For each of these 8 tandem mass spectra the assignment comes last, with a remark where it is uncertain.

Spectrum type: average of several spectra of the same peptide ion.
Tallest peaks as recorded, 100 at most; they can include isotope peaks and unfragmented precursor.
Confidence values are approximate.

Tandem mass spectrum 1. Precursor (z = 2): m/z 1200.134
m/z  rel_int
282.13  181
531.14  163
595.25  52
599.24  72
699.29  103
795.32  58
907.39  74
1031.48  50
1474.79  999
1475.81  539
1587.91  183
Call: TGEQDPALLPAFEASLFPVLQR (60%); or something else (40%)
Fragment ions: 531.14 (b_5), 595.25 (y_5-17), 699.29 (b_7), 795.32 (b_8-17), 907.39 (b_9-18), 1474.79 (y_13), 1475.81 (y_13 M+1), 1587.91 (y_14)

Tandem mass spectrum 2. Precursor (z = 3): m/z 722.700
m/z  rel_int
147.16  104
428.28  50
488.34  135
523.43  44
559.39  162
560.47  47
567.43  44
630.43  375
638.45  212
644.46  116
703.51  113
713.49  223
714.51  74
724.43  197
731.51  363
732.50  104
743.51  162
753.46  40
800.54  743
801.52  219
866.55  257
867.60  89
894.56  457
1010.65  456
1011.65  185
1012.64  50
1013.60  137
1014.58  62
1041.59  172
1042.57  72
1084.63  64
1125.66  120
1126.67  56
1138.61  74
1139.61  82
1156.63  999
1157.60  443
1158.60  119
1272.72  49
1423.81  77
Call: RLYPGGSYFDPLGLAADPEK (99%)
Fragment ions: 147.16 (y_1), 488.34 (y_4), 559.39 (y_5), 560.47 (y_5 M+1), 630.43 (y_6), 644.46 (b_6), 703.51 (a_7 or b_13-18^2), 713.49 (b_7-18), 731.51 (b_7), 732.50 (b_7 M+1), 743.51 (y_7), 800.54 (y_8), 801.52 (y_8 M+1), 866.55 (a_8), 894.56 (b_8), 1010.65 (y_10 or b_19^2), 1013.60 (a_9), 1041.59 (b_9), 1042.57 (b_9 M+1), 1125.66 (y_11), 1126.67 (y_11 M+1), 1138.61 (b_10-18), 1139.61 (b_10-17), 1156.63 (b_10), 1157.60 (b_10 M+1), 1272.72 (y_12), 1423.81 (b_13)

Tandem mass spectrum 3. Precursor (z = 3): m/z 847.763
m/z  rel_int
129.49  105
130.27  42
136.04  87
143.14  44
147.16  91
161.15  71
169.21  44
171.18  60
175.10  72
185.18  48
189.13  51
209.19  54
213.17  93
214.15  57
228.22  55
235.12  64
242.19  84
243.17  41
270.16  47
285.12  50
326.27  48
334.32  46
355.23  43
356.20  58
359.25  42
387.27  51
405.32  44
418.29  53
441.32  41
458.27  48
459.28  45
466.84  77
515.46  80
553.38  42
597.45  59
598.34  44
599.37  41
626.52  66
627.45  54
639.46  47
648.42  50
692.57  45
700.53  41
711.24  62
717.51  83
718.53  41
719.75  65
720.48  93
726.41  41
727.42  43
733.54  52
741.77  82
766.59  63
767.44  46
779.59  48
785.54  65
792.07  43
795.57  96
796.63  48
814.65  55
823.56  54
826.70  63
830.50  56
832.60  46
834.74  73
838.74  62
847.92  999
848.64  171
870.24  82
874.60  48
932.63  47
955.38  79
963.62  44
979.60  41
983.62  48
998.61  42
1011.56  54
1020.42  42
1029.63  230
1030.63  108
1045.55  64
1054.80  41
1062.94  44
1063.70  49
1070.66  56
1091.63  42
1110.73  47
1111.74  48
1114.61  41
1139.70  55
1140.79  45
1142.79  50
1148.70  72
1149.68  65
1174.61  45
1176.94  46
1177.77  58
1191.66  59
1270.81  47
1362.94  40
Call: TSGGNSEGIAHFLQLPHFTEATVK (99%)
Fragment ions: 147.16 (y_1), 161.15 (a_2), 171.18 (b_2-18), 189.13 (b_2), 285.12 (b_4-18), 418.29 (y_4), 466.84 (y_8^2), 515.46 (y_9^2), 648.42 (y_6), 692.57 (y_12^2), 700.53 (b_14^2), 795.57 (y_7), 796.63 (y_7 M+1), 834.74 (y_14^2), 870.24 (y_15^2), 932.63 (y_8), 955.38 (y_17^2), 1011.56 (b_11), 1029.63 (y_9), 1030.63 (y_9 M+1), 1142.79 (y_10), 1270.81 (y_11)

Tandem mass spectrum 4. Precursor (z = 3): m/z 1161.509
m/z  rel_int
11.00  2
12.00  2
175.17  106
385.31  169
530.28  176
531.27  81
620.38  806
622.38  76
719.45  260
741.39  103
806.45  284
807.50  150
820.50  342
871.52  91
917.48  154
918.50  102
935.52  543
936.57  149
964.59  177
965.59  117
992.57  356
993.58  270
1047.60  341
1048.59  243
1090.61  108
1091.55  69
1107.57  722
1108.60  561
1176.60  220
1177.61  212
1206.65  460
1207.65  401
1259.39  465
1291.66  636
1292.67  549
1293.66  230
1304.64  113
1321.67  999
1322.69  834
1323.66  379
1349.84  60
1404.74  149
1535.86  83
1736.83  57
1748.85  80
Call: RLDEYESVDVDPDAMDNNIDEINTVNEDSR (90%)
Fragment ions: 175.17 (y_1), 385.31 (b_3), 620.38 (y_5), 719.45 (y_6), 806.45 (b_6), 807.50 (b_6 M+1), 820.50 (y_7), 964.59 (a_8), 992.57 (b_8), 993.58 (b_8 M+1), 1047.60 (y_9), 1048.59 (y_9 M+1), 1090.61 (b_9-17), 1091.55 (b_9-17 M+1), 1107.57 (b_9), 1108.60 (b_9 M+1), 1176.60 (y_10), 1206.65 (b_10), 1207.65 (b_10 M+1), 1291.66 (y_11), 1292.67 (y_11 M+1), 1304.64 (b_11-17), 1321.67 (b_11), 1322.69 (b_11 M+1), 1404.74 (y_12)

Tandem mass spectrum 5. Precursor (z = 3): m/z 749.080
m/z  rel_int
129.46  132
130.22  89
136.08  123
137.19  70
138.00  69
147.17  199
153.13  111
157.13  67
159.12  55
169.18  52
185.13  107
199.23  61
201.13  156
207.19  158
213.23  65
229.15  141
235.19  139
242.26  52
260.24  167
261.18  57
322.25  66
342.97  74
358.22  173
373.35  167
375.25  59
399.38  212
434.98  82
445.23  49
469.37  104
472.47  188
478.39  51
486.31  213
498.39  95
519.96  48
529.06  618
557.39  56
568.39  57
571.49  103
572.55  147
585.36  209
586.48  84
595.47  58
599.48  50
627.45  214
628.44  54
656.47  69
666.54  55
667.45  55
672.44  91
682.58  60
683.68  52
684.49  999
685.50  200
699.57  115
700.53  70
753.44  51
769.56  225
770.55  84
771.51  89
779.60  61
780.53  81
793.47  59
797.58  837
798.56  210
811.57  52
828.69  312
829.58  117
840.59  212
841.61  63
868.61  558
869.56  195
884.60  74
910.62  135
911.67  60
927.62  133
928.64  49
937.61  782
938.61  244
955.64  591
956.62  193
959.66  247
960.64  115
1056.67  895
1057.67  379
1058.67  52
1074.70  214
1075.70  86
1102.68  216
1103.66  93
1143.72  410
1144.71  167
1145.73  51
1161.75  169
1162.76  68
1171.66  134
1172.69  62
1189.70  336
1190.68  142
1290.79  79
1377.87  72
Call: RLEVEGLASFSPMEQVVLLK (99%)
Fragment ions: 147.17 (y_1), 260.24 (y_2), 342.97 (b_6^2), 373.35 (y_3), 399.38 (b_3 or b_7^2), 434.98 (b_8^2), 472.47 (y_4), 478.39 (b_9^2), 498.39 (b_4), 529.06 (y_9^2), 571.49 (y_5), 572.55 (y_10^2), 595.47 (b_11^2), 599.48 (a_5), 627.45 (b_5), 628.44 (b_5 M+1), 656.47 (a_6), 666.54 (b_6-18), 667.45 (b_6-17), 682.58 (y_6-17), 684.49 (b_6), 685.50 (b_6 M+1), 699.57 (y_6), 769.56 (a_7), 779.60 (b_7-18), 780.53 (b_7-17), 797.58 (b_7), 798.56 (b_7 M+1), 811.57 (y_7-17), 828.69 (y_7), 829.58 (y_7 M+1), 840.59 (a_8), 868.61 (b_8), 869.56 (b_8 M+1), 927.62 (a_9), 955.64 (b_9), 956.62 (b_9 M+1), 959.66 (y_8), 960.64 (y_8 M+1), 1056.67 (y_9), 1057.67 (y_9 M+1), 1102.68 (b_10), 1103.66 (b_10 M+1), 1143.72 (y_10), 1144.71 (y_10 M+1), 1189.70 (b_11), 1190.68 (b_11 M+1), 1290.79 (y_11), 1377.87 (y_12)

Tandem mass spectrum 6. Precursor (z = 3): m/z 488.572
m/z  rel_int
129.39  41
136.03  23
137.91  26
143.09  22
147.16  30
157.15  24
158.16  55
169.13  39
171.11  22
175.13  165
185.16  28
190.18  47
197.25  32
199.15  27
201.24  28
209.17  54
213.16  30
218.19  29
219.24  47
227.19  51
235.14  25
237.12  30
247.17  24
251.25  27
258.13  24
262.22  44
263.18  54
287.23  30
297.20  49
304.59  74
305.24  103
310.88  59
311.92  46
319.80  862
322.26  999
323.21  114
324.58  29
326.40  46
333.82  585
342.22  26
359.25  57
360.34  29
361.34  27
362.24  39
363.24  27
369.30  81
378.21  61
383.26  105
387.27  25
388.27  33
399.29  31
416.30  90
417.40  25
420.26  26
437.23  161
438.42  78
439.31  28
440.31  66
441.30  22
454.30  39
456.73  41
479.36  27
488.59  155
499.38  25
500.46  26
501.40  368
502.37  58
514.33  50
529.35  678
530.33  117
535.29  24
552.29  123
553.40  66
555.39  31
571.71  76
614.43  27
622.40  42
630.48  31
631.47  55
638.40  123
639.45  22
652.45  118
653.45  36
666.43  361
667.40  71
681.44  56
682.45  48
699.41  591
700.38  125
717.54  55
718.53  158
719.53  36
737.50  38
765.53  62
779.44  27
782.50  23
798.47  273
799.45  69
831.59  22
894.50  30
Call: SRDGLHVFDDFR (99%)
Fragment ions: 175.13 (y_1), 305.24 (y_2-17 or b_8^3), 322.26 (y_2), 333.82 (b_6^2), 359.25 (b_3), 369.30 (y_9^3), 383.26 (b_7^2), 416.30 (b_4), 417.40 (b_4 M+1), 437.23 (y_3), 501.40 (a_5), 529.35 (b_5), 530.33 (b_5 M+1), 552.29 (y_4), 638.40 (a_6), 666.43 (b_6), 667.40 (b_6 M+1), 699.41 (y_5), 700.38 (y_5 M+1), 765.53 (b_7), 798.47 (y_6), 799.45 (y_6 M+1)

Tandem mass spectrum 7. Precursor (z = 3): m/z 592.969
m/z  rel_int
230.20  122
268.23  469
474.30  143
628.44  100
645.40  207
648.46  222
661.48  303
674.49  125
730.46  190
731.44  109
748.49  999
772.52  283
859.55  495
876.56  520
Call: VPGIYNQEQTDAWKK (60%); or something else (40%)
Fragment ions: 730.46 (y_6-18), 731.44 (y_6-18 M+1), 748.49 (y_6), 772.52 (b_7), 876.56 (y_7)

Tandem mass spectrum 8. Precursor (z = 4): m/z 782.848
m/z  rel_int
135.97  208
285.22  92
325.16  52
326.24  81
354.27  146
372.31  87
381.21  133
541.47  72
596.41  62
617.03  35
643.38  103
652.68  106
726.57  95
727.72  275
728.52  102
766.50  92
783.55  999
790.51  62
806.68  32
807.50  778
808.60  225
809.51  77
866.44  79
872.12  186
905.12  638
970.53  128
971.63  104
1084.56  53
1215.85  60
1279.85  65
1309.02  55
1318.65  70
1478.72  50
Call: SGGGSAPGAGAGGEGVLC(cam)HAC(cam)GYQYPNGHPSAK (90%)
Fragment ions: 135.97 (Imm-Y), 596.41 (y_6), 807.50 (y_8), 808.60 (y_8 M+1), 866.44 (b_13-18), 905.12 (y_27^3), 970.53 (y_9), 1215.85 (y_23^2), 1279.85 (y_25^2), 1318.65 (y_12), 1478.72 (y_13)

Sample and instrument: Origin (species): Zea mays. The data were collected using HCD fragmentation. The fragment scans are low resolution (about ±0.5 m/z).